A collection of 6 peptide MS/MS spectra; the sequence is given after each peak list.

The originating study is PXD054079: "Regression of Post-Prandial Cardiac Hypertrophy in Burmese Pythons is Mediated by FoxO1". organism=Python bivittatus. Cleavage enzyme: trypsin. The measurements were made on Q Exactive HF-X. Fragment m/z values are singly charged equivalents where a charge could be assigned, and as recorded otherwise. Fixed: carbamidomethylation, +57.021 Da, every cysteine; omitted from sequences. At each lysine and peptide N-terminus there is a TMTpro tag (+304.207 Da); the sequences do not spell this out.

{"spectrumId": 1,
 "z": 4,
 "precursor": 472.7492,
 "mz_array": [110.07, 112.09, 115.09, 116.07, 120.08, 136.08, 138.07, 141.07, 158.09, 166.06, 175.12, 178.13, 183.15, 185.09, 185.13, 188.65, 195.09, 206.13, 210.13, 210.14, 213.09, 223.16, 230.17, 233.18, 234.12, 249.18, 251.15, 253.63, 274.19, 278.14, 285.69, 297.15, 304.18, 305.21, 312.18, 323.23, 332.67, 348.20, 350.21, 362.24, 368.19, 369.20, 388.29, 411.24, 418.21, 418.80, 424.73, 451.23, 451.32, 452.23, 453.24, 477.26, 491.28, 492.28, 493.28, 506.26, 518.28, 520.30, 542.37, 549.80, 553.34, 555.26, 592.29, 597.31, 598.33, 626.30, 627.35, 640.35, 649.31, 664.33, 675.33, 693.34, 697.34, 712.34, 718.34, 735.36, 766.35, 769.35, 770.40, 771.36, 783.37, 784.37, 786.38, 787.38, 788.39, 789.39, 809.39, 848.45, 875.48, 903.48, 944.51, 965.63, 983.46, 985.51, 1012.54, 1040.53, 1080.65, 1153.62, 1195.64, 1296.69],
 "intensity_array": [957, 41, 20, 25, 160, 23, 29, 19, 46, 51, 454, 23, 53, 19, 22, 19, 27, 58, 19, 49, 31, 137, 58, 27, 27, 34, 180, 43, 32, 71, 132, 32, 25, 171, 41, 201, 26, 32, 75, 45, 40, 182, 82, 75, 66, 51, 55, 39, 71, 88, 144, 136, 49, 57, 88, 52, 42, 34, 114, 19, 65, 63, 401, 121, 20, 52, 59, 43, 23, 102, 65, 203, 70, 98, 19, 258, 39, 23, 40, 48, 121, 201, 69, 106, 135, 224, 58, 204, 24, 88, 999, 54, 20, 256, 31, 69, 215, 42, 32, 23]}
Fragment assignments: 175.12 (y1) | 312.18 (y2) | 369.20 (y3) | 506.26 (y4) | 253.63 (y4++) | 297.15 (y5++) | 664.33 (y6) | 332.67 (y6++) | 735.36 (y7) | 368.19 (y7++) | 848.45 (y8) | 424.73 (y8++) | 985.51 (y9) | 549.80 (y10++) | 1195.64 (y11) | 598.33 (y11++) | 1296.69 (y12) | 362.24 (b1) | 477.26 (b2) | 592.29 (b3) | 693.34 (b4) | 903.48 (b6) | 1040.53 (b7) | 1153.62 (b8) | 158.09 (y1-NH3) | 718.34 (y7-NH3) | 675.33 (b4-H2O) | 875.48 (a6) | 1012.54 (a7) | 348.20 (internal PLH) | 110.07 (immonium H) | 112.09 (immonium R-NH3) | 305.21 (intact tag)
Interpretation: GDDTPLHLAASHGHR
Confidence in the match: very high, 99%
PTMs: only the fixed ones | Calculated monoisotopic mass: 1886.9672 Da | Residues whose order the peaks leave open: none

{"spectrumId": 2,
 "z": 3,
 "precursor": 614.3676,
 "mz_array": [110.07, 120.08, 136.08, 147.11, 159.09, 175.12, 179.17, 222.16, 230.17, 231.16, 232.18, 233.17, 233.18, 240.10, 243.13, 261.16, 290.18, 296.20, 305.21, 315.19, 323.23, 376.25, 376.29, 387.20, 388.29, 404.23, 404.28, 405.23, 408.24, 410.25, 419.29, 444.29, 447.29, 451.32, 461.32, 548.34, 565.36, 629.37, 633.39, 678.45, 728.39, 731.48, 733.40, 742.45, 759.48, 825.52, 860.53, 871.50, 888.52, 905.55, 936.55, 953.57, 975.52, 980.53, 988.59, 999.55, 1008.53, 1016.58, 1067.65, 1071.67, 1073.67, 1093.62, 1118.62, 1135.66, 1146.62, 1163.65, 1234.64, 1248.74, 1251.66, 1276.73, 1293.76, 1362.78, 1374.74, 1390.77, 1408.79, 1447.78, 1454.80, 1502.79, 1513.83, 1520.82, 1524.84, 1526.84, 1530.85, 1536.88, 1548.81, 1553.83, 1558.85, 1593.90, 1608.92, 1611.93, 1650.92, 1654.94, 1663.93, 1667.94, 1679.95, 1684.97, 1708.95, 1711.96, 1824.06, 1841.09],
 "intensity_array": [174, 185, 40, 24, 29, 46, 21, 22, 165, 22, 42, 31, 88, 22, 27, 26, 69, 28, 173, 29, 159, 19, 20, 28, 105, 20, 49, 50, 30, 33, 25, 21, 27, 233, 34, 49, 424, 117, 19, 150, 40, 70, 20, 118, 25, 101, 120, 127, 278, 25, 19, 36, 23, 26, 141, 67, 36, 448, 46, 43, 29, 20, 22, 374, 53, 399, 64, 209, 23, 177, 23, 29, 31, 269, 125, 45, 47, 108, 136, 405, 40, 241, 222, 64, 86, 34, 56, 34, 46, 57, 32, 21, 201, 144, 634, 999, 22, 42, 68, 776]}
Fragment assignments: 451.32 (y1) | 565.36 (y2) | 678.45 (y3) | 825.52 (y4) | 953.57 (y5) | 461.32 (b1) | 231.16 (b1++) | 759.48 (b4) | 888.52 (b5) | 1016.58 (b6) | 1163.65 (b7) | 1276.73 (b8) | 1390.77 (b9) | 548.34 (y2-NH3) | 936.55 (y5-NH3) | 1362.78 (y9-H2O) | 629.37 (b3-NH3) | 315.19 (b3-NH3++) | 742.45 (b4-NH3) | 871.50 (b5-NH3) | 999.55 (b6-NH3) | 1146.62 (b7-NH3) | 731.48 (a4) | 860.53 (a5) | 988.59 (a6) | 1135.66 (a7) | 1248.74 (a8) | 1841.09 (p) | 120.08 (immonium F) | 305.21 (intact tag)
Interpretation: RQGLEQFINK
Confidence in the match: very high, 99%
PTMs: only the fixed ones | Calculated monoisotopic mass: 1840.0816 Da | Residues whose order the peaks leave open: Q2-L4

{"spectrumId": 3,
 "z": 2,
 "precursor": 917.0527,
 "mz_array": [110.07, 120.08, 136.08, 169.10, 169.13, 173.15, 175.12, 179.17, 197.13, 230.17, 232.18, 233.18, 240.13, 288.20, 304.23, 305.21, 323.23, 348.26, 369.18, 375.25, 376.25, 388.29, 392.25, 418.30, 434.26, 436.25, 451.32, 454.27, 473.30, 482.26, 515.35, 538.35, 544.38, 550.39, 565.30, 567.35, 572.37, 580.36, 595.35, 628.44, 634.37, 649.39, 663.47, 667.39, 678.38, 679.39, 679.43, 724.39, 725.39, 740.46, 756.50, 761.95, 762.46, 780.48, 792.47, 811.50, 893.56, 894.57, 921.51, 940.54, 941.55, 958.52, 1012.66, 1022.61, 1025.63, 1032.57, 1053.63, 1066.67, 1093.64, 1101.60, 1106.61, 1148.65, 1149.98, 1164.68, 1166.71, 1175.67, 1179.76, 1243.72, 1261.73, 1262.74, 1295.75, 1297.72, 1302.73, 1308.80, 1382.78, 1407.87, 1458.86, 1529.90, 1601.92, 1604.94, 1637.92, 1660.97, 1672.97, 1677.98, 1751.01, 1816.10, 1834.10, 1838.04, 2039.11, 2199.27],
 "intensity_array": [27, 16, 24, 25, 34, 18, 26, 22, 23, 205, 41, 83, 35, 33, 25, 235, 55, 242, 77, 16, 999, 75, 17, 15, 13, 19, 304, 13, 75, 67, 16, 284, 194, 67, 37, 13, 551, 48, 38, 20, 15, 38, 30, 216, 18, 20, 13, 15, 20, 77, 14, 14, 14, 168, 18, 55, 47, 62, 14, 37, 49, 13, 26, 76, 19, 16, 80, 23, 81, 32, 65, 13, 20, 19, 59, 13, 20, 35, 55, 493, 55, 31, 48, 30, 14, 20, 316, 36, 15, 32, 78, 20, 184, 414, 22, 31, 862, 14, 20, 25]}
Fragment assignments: 451.32 (y1) | 538.35 (y2) | 667.39 (y3) | 780.48 (y4) | 893.56 (y5) | 1022.61 (y6) | 1093.64 (y7) | 1164.68 (y8) | 1261.73 (y9) | 376.25 (b1) | 473.30 (b2) | 572.37 (b3) | 740.46 (b5) | 811.50 (b6) | 940.54 (b7) | 1053.63 (b8) | 1166.71 (b9) | 1295.75 (b10) | 1382.78 (b11) | 649.39 (y3-H2O) | 762.46 (y4-H2O) | 1243.72 (y9-H2O) | 348.26 (a1) | 544.38 (a3) | 1025.63 (a8) | 169.10 (internal PA) | 169.13 (internal PV-CO) | 197.13 (internal PV) | 240.13 (internal PAA) | 369.18 (internal PAAE) | 436.25 (internal PVPAA) | 482.26 (internal PAAEL) | 565.30 (internal PVPAAE) | 595.35 (internal PAAELL) | 305.21 (intact tag)
Interpretation: APVPAAELLESK
Confidence in the match: very high, 99%
PTMs: only the fixed ones | Calculated monoisotopic mass: 1832.0904 Da | Residues whose order the peaks leave open: none

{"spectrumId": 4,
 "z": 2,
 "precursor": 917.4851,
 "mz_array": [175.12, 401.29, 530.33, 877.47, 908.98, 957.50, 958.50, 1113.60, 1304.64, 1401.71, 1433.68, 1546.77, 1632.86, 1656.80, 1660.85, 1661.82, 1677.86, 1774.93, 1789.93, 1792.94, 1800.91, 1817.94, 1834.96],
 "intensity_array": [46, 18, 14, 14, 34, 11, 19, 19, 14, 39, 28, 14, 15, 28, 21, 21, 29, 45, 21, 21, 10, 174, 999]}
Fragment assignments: 175.12 (y1) | 401.29 (y3) | 530.33 (y4) | 957.50 (y8) | 1113.60 (y9) | 877.47 (b5) | 1304.64 (b9) | 1433.68 (b10) | 1546.77 (b11) | 908.98 (p-NH3++)
Interpretation: ETGERPSNEEILR
Confidence in the match: high, 90%
PTMs: only the fixed ones | Calculated monoisotopic mass: 1832.9553 Da | Residues whose order the peaks leave open: E1-E4, P6-E9

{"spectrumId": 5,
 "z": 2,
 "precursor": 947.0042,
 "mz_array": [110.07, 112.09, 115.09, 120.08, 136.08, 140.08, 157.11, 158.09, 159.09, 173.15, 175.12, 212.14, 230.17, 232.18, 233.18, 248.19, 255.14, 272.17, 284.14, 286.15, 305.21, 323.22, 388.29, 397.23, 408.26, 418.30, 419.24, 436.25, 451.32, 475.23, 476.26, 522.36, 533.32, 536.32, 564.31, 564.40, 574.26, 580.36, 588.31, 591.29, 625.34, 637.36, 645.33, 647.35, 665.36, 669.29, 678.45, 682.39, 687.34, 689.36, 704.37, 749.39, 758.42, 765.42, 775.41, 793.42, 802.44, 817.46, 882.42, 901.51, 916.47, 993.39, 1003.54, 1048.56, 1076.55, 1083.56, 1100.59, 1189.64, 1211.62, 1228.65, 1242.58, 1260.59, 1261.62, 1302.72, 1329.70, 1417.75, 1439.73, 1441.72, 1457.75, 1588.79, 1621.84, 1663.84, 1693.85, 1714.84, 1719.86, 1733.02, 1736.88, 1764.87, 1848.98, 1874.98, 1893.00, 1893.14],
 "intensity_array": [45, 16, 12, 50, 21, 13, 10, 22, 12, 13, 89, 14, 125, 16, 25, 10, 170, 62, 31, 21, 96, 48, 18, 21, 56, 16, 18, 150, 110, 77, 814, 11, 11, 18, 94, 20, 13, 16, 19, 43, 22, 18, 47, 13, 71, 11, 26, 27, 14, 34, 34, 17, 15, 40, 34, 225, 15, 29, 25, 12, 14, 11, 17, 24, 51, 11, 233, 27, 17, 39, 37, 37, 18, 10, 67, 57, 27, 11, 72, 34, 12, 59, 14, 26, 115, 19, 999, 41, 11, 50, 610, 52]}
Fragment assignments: 175.12 (y1) | 272.17 (y2) | 419.24 (y3) | 476.26 (y4) | 591.29 (y5) | 704.37 (y6) | 817.46 (y7) | 1003.54 (y8) | 1100.59 (y9) | 1228.65 (y10) | 1329.70 (y11) | 1457.75 (y12) | 436.25 (b1) | 564.31 (b2) | 665.36 (b3) | 793.42 (b4) | 1076.55 (b6) | 1189.64 (b7) | 1302.72 (b8) | 1417.75 (b9) | 1621.84 (b11) | 157.11 (y1-H2O) | 158.09 (y1-NH3) | 255.14 (y2-NH3) | 574.26 (y5-NH3) | 687.34 (y6-NH3) | 1083.56 (y9-NH3) | 1211.62 (y10-NH3) | 1439.73 (y12-H2O) | 647.35 (b3-H2O) | 775.41 (b4-H2O) | 408.26 (a1) | 536.32 (a2) | 637.36 (a3) | 765.42 (a4) | 1048.56 (a6) | 1893.00 (p) | 284.14 (internal PW) | 397.23 (internal PWL) | 625.34 (internal PWLLD) | 112.09 (immonium R-NH3) | 120.08 (immonium F) | 159.09 (immonium W) | 305.21 (intact tag)
Interpretation: MQTQPWLLDGFPR
Confidence in the match: very high, 99%
PTMs: only the fixed ones | Calculated monoisotopic mass: 1891.9939 Da | Residues whose order the peaks leave open: none

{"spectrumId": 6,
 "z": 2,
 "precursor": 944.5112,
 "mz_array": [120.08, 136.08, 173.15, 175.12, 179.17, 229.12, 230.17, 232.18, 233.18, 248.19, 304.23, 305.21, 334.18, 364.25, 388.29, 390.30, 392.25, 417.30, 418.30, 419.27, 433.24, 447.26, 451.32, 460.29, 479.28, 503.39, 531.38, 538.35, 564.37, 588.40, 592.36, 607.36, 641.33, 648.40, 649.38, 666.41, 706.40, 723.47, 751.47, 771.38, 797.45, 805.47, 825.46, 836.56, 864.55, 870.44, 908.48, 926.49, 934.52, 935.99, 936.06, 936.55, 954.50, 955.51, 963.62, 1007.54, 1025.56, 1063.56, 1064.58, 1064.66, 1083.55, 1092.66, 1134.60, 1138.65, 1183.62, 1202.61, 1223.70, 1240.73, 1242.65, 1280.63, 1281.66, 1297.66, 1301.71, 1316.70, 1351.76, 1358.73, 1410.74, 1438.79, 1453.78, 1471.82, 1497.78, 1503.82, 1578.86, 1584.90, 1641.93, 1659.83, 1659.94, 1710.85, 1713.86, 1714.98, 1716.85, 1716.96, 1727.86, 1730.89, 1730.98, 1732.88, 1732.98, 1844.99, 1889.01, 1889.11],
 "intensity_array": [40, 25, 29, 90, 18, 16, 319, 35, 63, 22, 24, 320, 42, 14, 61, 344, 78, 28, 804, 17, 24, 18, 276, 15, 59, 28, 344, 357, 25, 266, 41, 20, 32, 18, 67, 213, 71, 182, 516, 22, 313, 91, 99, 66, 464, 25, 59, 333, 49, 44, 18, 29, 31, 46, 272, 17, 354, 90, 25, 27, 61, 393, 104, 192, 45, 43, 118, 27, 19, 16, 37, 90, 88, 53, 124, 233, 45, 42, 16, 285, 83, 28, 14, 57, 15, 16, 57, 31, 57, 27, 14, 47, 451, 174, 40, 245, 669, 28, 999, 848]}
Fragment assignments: 175.12 (y1) | 460.29 (y4) | 607.36 (y5) | 825.46 (y7) | 954.50 (y8) | 1083.55 (y9) | 392.25 (b1) | 479.28 (b2) | 592.36 (b3) | 706.40 (b4) | 805.47 (b5) | 934.52 (b6) | 1063.56 (b7) | 1134.60 (b8) | 1281.66 (b9) | 364.25 (a1) | 564.37 (a3) | 935.99 (p-NH3++) | 120.08 (immonium F) | 305.21 (intact tag)
Interpretation: SSINVEEAFFTLAR
Confidence in the match: high, 90%
PTMs: only the fixed ones | Calculated monoisotopic mass: 1887.0063 Da | Residues whose order the peaks leave open: T11-A13